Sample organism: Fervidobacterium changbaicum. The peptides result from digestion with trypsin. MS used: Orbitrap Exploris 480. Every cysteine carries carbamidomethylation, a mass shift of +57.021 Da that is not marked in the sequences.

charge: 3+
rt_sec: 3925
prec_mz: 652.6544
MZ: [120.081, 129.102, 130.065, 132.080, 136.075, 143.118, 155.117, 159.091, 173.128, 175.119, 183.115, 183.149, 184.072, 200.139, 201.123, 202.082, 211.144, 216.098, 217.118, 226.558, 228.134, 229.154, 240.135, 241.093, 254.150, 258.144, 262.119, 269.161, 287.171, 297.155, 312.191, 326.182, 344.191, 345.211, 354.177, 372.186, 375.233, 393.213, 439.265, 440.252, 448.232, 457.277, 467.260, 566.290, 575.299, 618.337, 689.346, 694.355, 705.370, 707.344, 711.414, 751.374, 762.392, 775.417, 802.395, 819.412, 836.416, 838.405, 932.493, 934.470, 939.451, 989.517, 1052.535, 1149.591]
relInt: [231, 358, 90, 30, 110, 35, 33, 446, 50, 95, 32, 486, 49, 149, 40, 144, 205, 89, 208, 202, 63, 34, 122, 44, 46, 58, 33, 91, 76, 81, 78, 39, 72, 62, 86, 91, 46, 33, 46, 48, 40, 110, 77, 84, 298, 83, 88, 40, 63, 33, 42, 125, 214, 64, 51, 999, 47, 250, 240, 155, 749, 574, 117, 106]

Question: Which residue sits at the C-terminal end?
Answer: Threonine (T)

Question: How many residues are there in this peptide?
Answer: Length: 16 residues.

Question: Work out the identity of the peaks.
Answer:
217.118: y2
345.211: y3
575.299: y5
689.346: y6
836.416: y7
228.134: b2
457.277: b4
934.470: b8
439.265: b4-H2O
440.252: b4-NH3
200.139: a2
120.081: imm(F)
136.075: imm(Y)
159.091: imm(W)

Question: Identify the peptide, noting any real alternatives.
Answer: NIKTAYENWFNTEKPT 0.99

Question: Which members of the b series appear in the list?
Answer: b2, b4 and b8.

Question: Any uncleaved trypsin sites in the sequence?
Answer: The missed-cleavage count is 1, with no cut after K3.

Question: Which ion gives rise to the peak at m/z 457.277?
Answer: Ion b4 is the peak at m/z 457.277: the first 4 residues (NIKT), charge 1+.

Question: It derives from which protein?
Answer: Type II secretion system protein (CBS1_09970, A0ABX5QTY4), residues 46 to 61.